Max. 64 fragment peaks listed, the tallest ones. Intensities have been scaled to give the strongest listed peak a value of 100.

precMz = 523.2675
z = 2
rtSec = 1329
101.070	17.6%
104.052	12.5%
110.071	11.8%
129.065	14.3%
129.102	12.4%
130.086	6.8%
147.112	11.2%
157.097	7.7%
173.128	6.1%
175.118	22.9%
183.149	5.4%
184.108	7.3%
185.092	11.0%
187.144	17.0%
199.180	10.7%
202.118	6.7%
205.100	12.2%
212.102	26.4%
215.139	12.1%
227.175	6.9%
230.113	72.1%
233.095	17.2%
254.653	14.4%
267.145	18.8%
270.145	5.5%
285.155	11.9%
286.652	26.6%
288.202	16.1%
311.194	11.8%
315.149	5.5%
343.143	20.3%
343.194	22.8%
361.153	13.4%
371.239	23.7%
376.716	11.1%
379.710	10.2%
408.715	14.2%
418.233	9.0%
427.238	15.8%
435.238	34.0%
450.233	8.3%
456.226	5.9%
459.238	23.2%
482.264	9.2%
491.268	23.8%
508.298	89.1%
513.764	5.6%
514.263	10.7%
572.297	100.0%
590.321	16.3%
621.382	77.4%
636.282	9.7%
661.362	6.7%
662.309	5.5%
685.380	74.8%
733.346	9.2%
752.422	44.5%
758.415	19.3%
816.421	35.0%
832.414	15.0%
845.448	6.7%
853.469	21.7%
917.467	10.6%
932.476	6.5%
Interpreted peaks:
y1 +R 175.118
y2 +I 288.202
y3 +M(ox) 435.238
y4 +H 572.297
y4 2+ 286.652
y5 +L 685.380
y5 2+ 343.194
y6 +M 816.421
y6 2+ 408.715
y7 +T 917.467
y7 2+ 459.238
b2 +GA 129.065
b3 +T 230.113
b4 +M 361.153
y3-CH4SO 371.239
y4-CH4SO 508.298
y4-CH4SO 2+ 254.653
y5-CH4SO 621.382
y5-CH4SO 2+ 311.194
y6-CH4SO 752.422
y6-CH4SO 2+ 376.716
y7-CH4SO 853.469
y7-CH4SO 2+ 427.238
y7-H2O 2+ 450.233
b3-H2O 212.102
b4-H2O 343.143
b5-H2O 456.226
a2 101.070
a3 202.118
parent-CH4SO 2+ 491.268
parent-H2O 2+ 514.263
int(TM-CO) 205.100
int(TM) 233.095
immonium M 104.052
immonium H 110.071
Candidate sequences:
1) GATMLHM(ox)IR (confidence 99%)
Molecular formula: C43H76N14O12S2 | Precursor mass error: -0.4 ppm | Explained intensity: 77% | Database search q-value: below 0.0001 | Order not shown by the fragments: G1-A2
Probably co-isolated: LSSPATLNSR (2+, m/z 523.29): y5 590.321, y6 661.362, y7 758.415, y8 845.448, y9 932.476

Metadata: The sample is from Flavobacterium johnsoniae UW101. Recorded for this sample: strain: UW101; extract: SDS-PAGE gel bands, trypsin digest. Digest: trypsin. Instrument of acquisition: Orbitrap Fusion Lumos.